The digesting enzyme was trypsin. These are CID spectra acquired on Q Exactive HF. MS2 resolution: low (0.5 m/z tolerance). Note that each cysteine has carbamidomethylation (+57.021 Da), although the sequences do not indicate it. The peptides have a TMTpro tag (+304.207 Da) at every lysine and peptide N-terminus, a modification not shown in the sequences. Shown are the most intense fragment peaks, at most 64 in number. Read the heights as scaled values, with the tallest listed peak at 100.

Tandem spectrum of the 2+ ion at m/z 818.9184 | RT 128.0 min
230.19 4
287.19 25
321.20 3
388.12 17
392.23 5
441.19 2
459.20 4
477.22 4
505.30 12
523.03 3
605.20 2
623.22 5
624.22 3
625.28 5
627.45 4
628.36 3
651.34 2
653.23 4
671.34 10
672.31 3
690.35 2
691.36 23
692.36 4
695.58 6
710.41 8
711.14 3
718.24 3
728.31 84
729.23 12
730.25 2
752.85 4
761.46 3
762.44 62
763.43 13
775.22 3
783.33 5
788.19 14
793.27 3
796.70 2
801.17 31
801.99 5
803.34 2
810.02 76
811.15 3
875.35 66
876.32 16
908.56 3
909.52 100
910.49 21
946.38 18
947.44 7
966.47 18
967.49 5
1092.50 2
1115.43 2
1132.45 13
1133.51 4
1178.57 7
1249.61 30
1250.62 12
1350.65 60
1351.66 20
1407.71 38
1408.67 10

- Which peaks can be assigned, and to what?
  y2 +PN: 230.19
y3 +G: 287.19
y4 +T: 388.12
y5 +A: 459.20
y7 +PD: 671.34
y8 +G: 728.31
y9 +F: 875.35
y10 +A: 946.38
y11 +W: 1132.45
b1 +S: 392.23
b2 +I: 505.30
b3 +W: 691.36
b4 +A: 762.44
b5 +F: 909.52
b6 +G: 966.47
b8 +PD: 1178.57
b9 +A: 1249.61
b10 +T: 1350.65
b11 +G: 1407.71
y5-H2O: 441.19
y7-H2O: 653.23
y11-NH3: 1115.43
a2: 477.22
p-H2O^2+: 810.02
y7 isotope: 672.31
b3 isotope: 692.36
y8 isotope: 729.23
b4 isotope: 763.43
y9 isotope: 876.32
b5 isotope: 910.49
y10 isotope: 947.44
b6 isotope: 967.49
y11 isotope: 1133.51
b9 isotope: 1250.62
b10 isotope: 1351.66
b11 isotope: 1408.67

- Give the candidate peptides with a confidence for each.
  SIWAFGPDATGPN
Confidence in the match: 99%

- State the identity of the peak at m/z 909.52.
  m/z 909.52 is due to b5, that is, the first 5 residues (SIWAF), charge 1+.